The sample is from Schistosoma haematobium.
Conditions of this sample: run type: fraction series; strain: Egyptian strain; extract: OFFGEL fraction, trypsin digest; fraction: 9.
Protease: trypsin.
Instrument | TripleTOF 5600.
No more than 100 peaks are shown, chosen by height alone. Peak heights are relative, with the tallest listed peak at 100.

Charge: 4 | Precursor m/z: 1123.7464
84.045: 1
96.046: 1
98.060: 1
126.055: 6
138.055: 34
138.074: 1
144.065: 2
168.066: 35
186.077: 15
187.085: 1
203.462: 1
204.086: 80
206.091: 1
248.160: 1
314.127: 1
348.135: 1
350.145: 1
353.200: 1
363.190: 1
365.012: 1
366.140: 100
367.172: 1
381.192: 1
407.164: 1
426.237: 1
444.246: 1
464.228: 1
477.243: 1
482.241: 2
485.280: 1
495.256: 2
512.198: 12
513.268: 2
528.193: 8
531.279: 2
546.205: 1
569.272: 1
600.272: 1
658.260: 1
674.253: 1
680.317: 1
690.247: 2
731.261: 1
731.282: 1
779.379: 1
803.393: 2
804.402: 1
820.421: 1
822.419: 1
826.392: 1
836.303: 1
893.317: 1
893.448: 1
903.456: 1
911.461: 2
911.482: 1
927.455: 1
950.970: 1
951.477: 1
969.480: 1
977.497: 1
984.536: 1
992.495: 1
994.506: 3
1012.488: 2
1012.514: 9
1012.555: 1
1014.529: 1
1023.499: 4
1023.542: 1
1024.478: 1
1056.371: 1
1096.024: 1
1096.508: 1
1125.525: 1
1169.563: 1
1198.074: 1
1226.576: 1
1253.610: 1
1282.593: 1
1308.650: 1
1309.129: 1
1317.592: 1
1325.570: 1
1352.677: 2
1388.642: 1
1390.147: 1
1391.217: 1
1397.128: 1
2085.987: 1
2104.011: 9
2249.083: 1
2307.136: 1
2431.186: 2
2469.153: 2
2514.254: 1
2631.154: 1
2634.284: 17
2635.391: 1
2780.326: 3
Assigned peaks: oxonium HexHexNAc = 366.140, oxonium HexNAc = 204.086, oxonium HexNAc-2H2O = 168.066, oxonium HexNAc fragment = 138.055, Y1 = 2634.284, oxonium HexNAc-H2O = 186.077, oxonium HexHexNAcFuc = 512.198, b10 = 1012.514, oxonium Hex2HexNAc = 528.193, Y1+Fuc = 2780.326, b10-H2O = 994.506, Y0 = 2431.186, b9 = 911.461, b6 = 531.279, int PPWT = 482.241, b6-H2O = 513.268, oxonium HexNAc fragment = 144.065, b14 = 1352.677, y7-NH3 = 803.393, y2 = 248.160, y7 = 820.421, int PPW = 381.192, Y1+Fuc+++ = 927.455, b5 = 444.246, b5-H2O = 426.237, y7-NH3 isotope = 804.402
Best hit: SVGSLSPPWTPGSVC[+57.0215]VPFVNDTK plus an N-glycan near 2061 Da; its composition is open
Chance of being right: 0.90
Neutral mass: 4490.956 Da